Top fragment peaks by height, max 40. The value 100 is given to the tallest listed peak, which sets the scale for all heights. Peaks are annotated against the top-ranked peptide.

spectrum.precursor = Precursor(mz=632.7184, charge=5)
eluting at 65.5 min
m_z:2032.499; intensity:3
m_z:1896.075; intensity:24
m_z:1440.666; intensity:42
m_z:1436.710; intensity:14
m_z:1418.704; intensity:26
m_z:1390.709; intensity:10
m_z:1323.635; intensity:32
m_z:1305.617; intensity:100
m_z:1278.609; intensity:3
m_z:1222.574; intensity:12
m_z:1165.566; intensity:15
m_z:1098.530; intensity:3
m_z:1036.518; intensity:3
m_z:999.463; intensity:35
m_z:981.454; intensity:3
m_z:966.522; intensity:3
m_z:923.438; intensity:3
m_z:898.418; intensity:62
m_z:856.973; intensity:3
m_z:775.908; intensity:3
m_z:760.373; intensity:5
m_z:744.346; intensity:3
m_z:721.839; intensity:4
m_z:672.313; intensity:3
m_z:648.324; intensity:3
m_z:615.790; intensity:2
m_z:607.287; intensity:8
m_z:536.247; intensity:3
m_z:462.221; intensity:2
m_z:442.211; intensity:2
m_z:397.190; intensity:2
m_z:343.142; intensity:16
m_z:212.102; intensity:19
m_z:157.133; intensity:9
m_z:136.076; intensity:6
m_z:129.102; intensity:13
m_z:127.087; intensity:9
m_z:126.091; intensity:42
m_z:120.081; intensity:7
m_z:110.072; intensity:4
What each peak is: 110.07: H immonium, 126.09: K(ac)-NH3 immonium, 129.10: y1-H2O+, 136.08: Y immonium, 157.13: a2+, 212.10: internal PN, 343.14: internal PNM, 442.21: internal PNMV, 462.22: b8++, 536.25: y4+, 607.29: y5+, 672.31: y12++, 744.35: y6+, 760.37: b7+, 898.42: y8+, 923.44: b8+, 981.45: y9-H2O+, 999.46: y9+, 1036.52: b9+, 1098.53: y10+, 1165.57: b10+, 1222.57: b11+, 1305.62: b12-H2O+, 1323.64: b12+, 1418.70: b13-H2O+, 1436.71: b13+, 1440.67: y13+
Candidate sequences: {"ALSDHHVYLEGTLLK(+42.01)PNMVTPGHAC(+57.02)TQK": "99%"}
Mods: acetylation on K15 and carbamidomethylation on C25
Calculated mass: 3158.5641 Da
Precursor error: -2.7 ppm
Bond coverage: 15 of 27
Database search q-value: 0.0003
Precursor neutral mass: 3158.556 Da
Order not shown by the fragments: A1-V7, L14-K15, N17-M18, P21-G22, C25-K28

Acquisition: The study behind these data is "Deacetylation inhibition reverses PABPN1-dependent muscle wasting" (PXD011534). Species sampled: Mus musculus. The study asks how reduced PABPN1 levels cause muscle wasting by comparing proteome and acetylome of mouse muscles expressing shRNA against PABPN1 with control muscles. Acetylated peptides were enriched with anti-acetyl-lysine beads and analysed alongside total proteomes. The sample: genotype: PABPN1 knockdown (shRNA); extract: acetyl-lysine peptide enrichment. Protein digestion was performed with trypsin. The mass spectrometer used for acquisition was Q Exactive.